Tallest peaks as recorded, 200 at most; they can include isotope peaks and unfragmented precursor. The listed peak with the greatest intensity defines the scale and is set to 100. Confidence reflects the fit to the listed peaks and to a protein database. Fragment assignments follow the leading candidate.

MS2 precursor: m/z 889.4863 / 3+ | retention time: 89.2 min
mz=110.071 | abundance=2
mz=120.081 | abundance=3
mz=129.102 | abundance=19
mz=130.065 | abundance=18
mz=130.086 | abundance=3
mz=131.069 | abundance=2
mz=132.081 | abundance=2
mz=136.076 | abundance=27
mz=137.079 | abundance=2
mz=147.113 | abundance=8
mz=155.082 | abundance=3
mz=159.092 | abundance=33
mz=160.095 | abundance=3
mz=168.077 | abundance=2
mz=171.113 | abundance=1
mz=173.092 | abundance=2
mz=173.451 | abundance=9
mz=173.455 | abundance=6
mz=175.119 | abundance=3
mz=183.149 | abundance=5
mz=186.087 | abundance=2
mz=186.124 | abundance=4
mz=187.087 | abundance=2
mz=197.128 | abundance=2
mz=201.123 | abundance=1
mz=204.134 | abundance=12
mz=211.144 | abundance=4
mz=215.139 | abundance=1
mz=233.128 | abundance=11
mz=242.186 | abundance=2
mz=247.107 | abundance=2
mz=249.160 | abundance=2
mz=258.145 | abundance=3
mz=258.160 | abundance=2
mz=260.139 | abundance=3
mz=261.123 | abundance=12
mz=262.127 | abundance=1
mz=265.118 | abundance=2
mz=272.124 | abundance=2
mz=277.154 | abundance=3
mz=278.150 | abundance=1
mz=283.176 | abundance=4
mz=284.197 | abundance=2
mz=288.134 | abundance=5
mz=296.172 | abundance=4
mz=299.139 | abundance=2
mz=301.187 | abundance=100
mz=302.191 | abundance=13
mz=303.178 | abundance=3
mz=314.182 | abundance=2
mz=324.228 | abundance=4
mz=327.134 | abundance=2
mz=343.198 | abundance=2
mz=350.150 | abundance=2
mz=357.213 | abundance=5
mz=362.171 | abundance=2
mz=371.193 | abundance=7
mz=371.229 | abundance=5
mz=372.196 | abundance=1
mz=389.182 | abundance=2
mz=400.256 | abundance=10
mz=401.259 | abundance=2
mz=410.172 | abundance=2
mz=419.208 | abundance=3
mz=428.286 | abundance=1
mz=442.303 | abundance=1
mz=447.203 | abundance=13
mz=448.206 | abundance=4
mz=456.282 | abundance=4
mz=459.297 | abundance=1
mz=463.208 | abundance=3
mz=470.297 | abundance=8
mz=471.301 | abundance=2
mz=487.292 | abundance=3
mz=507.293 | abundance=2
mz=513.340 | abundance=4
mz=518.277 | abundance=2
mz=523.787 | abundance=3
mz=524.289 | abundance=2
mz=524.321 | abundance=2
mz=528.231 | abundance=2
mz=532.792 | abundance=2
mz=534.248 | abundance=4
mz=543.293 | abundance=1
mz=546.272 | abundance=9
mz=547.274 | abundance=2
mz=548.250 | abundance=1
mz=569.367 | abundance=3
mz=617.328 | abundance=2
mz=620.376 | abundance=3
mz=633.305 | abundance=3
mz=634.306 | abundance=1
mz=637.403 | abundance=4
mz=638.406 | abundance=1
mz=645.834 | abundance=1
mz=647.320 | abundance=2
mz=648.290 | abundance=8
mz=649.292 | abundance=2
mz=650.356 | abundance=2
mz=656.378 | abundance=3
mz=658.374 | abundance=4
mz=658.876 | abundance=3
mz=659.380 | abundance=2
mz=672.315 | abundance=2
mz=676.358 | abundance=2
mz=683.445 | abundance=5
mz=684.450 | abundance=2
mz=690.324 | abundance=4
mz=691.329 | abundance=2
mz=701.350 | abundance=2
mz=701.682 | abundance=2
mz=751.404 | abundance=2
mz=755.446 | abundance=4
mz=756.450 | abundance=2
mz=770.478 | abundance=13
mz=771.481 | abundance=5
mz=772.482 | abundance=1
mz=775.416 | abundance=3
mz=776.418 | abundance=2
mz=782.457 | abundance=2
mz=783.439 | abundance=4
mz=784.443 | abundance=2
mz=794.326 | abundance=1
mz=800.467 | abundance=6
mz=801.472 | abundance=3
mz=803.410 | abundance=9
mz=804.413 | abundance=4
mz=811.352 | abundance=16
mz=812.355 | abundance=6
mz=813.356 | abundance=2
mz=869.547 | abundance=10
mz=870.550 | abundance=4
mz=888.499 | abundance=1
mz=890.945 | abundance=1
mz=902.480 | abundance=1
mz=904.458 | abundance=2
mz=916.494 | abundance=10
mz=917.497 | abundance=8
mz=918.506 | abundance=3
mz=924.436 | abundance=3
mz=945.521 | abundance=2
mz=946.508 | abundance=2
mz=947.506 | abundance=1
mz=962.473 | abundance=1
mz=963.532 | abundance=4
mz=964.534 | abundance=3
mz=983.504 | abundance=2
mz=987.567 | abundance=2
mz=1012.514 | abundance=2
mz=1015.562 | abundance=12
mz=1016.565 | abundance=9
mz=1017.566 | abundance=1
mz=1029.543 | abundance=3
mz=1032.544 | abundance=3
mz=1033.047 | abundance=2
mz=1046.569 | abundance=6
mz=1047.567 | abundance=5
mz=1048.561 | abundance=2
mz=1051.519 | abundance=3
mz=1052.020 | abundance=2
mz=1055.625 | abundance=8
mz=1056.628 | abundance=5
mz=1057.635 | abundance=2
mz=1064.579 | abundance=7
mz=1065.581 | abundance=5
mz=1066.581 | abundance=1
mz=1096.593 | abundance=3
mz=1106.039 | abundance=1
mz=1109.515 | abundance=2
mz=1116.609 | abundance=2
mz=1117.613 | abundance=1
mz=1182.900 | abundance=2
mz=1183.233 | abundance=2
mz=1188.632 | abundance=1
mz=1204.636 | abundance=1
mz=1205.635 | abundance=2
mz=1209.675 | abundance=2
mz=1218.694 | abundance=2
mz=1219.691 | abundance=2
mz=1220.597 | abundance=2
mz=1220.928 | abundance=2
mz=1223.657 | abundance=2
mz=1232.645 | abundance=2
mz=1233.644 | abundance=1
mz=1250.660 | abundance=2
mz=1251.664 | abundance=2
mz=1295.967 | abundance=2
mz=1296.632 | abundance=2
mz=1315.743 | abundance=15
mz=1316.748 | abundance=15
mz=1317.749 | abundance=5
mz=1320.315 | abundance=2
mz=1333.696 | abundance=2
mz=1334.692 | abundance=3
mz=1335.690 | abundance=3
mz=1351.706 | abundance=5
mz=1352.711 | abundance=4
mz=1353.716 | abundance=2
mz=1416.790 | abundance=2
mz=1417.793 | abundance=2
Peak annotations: y1-H2O (129.102), y1-NH3 (130.086), immonium Y (136.076), immonium Y isotope (137.079), y1 (147.113), int. PG (155.082), immonium W (159.092), immonium W isotope (160.095), b2-H2O (168.077), int. GI (171.113), int. PI-CO (183.149), b2 (186.087), y2-H2O (186.124), int. VP (197.128), y2 (204.134), int. PI (211.144), int. PY-CO (233.128), int. YT-H2O (247.107), int. LY-CO (249.160), int. SGI (258.145), int. TW-CO (260.139), int. PY (261.123), int. PY isotope (262.127), int. YT (265.118), int. LY (277.154), y3-H2O (283.176), int. GIL (284.197), int. TW (288.134), b3-H2O (296.172), int. YY-CO (299.139), y3 (301.187), y3 isotope (302.191), b3 (314.182), int. PIL (324.228), int. YY (327.134), int. YW (350.150), int. VSGI (357.213), int. TPY (362.171), int. SGIL (371.229), int. TWT (389.182), y4 (400.256), y4 isotope (401.259), int. PYW (447.203), int. PYW isotope (448.206), int. PILY (487.292), b5-NH3 (507.293), y5 (513.340), b9-H2O^2+ (523.787), b9-H2O^2+ isotope (524.289), b5 (524.321), b9^2+ (532.792), int. PYWV (546.272), int. PYWV isotope (547.274), int. WTPY (548.250), b6-NH3 (620.376), int. PYWVS (633.305), int. PYWVS isotope (634.306), b6 (637.403), b6 isotope (638.406), int. PILYY (650.356), y12^2+ (658.374), y12^2+ isotope (658.876), y12^2+ 2nd isotope (659.380), b11^2+ (676.358), y7 (683.445), y7 isotope (684.450), int. PYWVSG (690.324), int. PYWVSG isotope (691.329), int. PILYYT (751.404), y8 (770.478), y8 isotope (771.481), y8 2nd isotope (772.482), b7-H2O (782.457), b7-NH3 (783.439), b7-NH3 isotope (784.443), b7 (800.467), b7 isotope (801.472), y9 (869.547), y9 isotope (870.550), b8-H2O (945.521), b8-NH3 (946.508), b8-NH3 isotope (947.506), b8 (963.532), b8 isotope (964.534), b16-H2O^2+ (983.504), b9-H2O (1046.569), b9-H2O isotope (1047.567), b9-H2O 2nd isotope (1048.561), y10 (1055.625), y10 isotope (1056.628), y10 2nd isotope (1057.635), b9 (1064.579), b9 isotope (1065.581), b9 2nd isotope (1066.581), y11 (1218.694), y11 isotope (1219.691), b21-NH3^2+ (1223.657), b10-H2O (1232.645), b10-H2O isotope (1233.644), b10 (1250.660), b10 isotope (1251.664), y12 (1315.743), y12 isotope (1316.748), y12 2nd isotope (1317.749), b11-H2O (1333.696), b11-H2O isotope (1334.692), b11-H2O 2nd isotope (1335.690), b11 (1351.706), b11 isotope (1352.711), b11 2nd isotope (1353.716), y13 (1416.790), y13 isotope (1417.793)
Plausible peptides: {"QGKPILYYTWTPYWVSGILVPGK": 0.99}
Error: +2.3 ppm
Observed mass: 2665.437 Da
Residues whose order the peaks leave open: Q1-G2, P4-I5, G17-I18

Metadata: The study's record names Sulfurospirillum multivorans and Sulfurospirillum cavolei NBRC 109482. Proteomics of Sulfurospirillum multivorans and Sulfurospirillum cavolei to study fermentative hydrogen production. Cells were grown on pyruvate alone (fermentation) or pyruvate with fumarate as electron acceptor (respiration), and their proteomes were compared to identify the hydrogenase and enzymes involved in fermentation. Recorded for this sample: material: cells; extract: crude extract, short SDS gel cleanup. The proteins were cleaved with trypsin. MS instrument: Orbitrap Fusion | fragmentation: HCD.